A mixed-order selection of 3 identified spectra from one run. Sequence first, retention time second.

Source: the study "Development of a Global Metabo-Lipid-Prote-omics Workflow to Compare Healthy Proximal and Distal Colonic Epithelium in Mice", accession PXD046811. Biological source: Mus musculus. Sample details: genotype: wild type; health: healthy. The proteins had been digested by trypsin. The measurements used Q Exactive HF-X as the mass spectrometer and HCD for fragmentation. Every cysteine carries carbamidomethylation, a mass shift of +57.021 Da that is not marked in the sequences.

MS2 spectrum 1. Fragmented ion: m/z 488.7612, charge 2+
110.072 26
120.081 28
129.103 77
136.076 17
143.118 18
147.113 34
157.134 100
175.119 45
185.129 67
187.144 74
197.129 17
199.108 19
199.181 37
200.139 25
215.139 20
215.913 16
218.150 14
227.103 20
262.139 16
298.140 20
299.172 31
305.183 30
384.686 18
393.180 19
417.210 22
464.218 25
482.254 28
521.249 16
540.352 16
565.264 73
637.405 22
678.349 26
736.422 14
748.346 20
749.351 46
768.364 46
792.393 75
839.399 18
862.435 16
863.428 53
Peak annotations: 129.10: y1-H2O, 147.11: y1, 157.13: a2, 185.13: b2, 262.14: y2, 299.17: b3, 393.18: y3, 464.22: y4, 565.26: y5, 678.35: y6, 792.39: y7, 863.43: y8
Possible identities:
#1 LANITAMDK (prob. 99%)
RT: 52.9 min

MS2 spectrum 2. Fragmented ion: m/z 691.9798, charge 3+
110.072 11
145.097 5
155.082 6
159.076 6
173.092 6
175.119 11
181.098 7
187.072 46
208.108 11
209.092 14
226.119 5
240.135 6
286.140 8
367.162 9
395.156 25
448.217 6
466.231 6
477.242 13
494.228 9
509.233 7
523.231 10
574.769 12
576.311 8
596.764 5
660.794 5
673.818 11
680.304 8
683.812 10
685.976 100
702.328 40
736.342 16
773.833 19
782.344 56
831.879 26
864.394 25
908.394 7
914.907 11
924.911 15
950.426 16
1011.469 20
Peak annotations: 110.07: immonium H, 155.08: int(PG), 159.08: int(GE-CO), 175.12: y1, 187.07: int(GE), 208.11: b2-H2O, 209.09: b2-NH3, 226.12: b2, 286.14: int(GEV), 395.16: b4-NH3, 477.24: y4, 494.23: b5-NH3, 523.23: b10-H2O 2+, 574.77: y9 2+, 576.31: y5, 596.76: b11-H2O 2+, 660.79: b12-H2O 2+, 673.82: y11 2+, 685.98: parent-H2O 3+, 702.33: y12 2+, 736.34: y6, 773.83: y13-NH3 2+, 782.34: y13 2+, 831.88: y14 2+, 864.39: y7, 908.39: b9-H2O, 924.91: y16 2+, 1011.47: y8
Possible identities:
#1 QPGEVCGPTHFQCVSTNR (prob. 99%)
RT: 48.8 min

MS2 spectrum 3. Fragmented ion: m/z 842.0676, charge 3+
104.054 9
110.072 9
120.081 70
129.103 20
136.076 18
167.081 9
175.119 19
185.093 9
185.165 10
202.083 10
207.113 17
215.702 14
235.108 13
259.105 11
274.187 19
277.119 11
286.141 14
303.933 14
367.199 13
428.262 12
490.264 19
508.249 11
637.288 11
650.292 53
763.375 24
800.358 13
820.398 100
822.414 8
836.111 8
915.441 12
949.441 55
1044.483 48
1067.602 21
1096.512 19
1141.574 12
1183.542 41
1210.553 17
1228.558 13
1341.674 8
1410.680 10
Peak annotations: 104.05: immonium M, 110.07: immonium H, 120.08: immonium F, 167.08: int(PS-H2O), 175.12: y1, 185.09: int(PS), 207.11: int(SF-CO), 235.11: int(SF), 274.19: y2, 277.12: int(FE), 286.14: b3, 490.26: y4, 650.29: y5, 763.38: y6, 820.40: y7, 915.44: b8, 949.44: y8, 1044.48: b9, 1096.51: y9, 1183.54: y10, 1210.55: b11-H2O, 1228.56: b11, 1410.68: b13-H2O
Possible identities:
#1 GDIMITHFEPSISFEGLCSEVR (prob. 99%)
RT: 103.7 min